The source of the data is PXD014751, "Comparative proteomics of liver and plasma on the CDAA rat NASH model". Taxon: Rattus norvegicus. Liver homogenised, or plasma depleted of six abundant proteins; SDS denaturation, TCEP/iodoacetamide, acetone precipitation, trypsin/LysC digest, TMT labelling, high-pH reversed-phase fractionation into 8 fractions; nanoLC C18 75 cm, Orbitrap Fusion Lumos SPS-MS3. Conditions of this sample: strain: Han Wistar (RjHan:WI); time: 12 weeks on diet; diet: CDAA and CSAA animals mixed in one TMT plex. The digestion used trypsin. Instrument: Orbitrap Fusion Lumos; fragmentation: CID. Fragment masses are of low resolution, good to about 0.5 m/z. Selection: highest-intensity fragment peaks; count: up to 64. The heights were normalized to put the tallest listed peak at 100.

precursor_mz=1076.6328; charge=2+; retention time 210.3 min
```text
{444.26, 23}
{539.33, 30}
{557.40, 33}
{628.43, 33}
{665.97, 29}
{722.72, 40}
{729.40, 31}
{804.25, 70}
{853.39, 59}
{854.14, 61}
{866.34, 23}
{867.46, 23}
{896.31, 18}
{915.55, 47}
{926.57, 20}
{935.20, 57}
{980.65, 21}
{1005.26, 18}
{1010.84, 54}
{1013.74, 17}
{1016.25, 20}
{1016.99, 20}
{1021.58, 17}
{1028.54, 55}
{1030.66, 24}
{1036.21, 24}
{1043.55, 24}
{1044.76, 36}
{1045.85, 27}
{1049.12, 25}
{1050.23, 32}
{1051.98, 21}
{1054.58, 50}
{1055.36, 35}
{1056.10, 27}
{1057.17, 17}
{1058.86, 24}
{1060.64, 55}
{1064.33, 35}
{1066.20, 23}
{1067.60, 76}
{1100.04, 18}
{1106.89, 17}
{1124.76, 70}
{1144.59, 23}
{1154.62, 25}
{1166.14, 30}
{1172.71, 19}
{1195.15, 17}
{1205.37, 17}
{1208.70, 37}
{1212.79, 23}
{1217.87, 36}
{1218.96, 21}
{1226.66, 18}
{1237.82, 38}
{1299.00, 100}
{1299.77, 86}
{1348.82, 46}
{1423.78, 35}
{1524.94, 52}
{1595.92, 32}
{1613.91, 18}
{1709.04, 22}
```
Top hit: [+229.1629]-TILATGELGSLTNIYK[+229.1629], 0.99
Formula: C92[13C]8H168N20[15N]2O29 | Theoretical neutral mass: 2151.2557 Da | Backbone bonds with an ion: 9 of 15 | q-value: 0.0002 | Protein's organism: Rattus norvegicus | Neutral mass: 2151.251 Da | Residues the ladder does not order: T1-I2, G6-E7, G9-S10, T12-I14, Y15-K16
Peak identities: 444.26 b2; 539.33 y2; 557.40 b3; 628.43 b4; 729.40 b5; 867.46 y5; 915.55 b7; 980.65 y6; 1028.54 b8; 1124.76 y8; 1154.62 b10-H2O; 1172.71 b10; 1237.82 y9; 1423.78 y11; 1524.94 y12; 1595.92 y13; 1613.91 b14; 1709.04 y14